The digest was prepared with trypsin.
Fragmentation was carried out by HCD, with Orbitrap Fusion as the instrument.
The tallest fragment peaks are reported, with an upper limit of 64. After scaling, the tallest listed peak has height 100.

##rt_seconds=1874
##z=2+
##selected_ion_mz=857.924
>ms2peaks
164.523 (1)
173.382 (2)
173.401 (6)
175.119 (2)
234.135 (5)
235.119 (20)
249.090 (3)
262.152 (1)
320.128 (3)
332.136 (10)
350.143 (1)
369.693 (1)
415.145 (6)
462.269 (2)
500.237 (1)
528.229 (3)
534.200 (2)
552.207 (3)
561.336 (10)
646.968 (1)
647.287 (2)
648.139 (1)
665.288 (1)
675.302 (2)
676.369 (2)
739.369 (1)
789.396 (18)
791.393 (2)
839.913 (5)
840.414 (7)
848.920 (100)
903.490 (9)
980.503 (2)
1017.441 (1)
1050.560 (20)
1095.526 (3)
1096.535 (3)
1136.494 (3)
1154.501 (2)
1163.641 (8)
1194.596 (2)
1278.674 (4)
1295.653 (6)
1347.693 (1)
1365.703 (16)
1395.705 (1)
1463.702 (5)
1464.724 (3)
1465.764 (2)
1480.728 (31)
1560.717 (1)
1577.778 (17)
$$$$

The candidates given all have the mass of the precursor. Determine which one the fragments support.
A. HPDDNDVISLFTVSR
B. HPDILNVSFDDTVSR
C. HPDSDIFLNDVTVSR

Select C (HPDSDIFLNDVTVSR).

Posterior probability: 99%
Identified fragments: 848.92 precursor-18(2+); 1480.73 y13; 1050.56 y9; 235.12 b2; 789.40 y14(2+); 1577.78 y14; 1365.70 y12; 332.14 b3-18; 561.34 y5; 903.49 y8; 1163.64 y10; 415.15 internal PDSD; 1463.70 y13-17; 1278.67 y11; 1136.49 b10-18; 528.23 internal PDSDI; 552.21 b5; 534.20 b5-18; 462.27 y4; 675.30 internal PDSDIF; 1154.50 b10; 175.12 y1; 676.37 y6; 647.29 b6-18; 665.29 b6; 1347.69 y12-18; 350.14 b3; 262.15 y2